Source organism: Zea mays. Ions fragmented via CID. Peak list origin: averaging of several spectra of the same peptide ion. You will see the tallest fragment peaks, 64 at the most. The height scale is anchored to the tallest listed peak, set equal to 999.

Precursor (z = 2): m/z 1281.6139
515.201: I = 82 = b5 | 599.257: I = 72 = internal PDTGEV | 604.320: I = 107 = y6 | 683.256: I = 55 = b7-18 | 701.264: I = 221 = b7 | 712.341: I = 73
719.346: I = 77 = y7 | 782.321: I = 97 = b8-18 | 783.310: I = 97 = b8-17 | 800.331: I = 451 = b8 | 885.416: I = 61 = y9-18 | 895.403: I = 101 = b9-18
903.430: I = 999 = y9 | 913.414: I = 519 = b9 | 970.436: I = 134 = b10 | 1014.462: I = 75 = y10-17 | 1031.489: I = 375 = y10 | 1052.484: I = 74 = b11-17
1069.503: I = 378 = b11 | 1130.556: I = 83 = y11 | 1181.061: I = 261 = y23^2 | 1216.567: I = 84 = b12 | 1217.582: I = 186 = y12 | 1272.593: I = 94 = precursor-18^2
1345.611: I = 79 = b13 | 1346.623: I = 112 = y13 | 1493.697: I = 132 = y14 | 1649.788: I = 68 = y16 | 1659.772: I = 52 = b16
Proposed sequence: SNPDTGEVIGVFESVQPSDTDLGAK
Confidence: 99%
Modified residues: none | Molecular formula: C109H172N28O43 | Monoisotopic mass: 2561.2133 Da | Intensity explained: 99% | Bonds covered: 14 of 24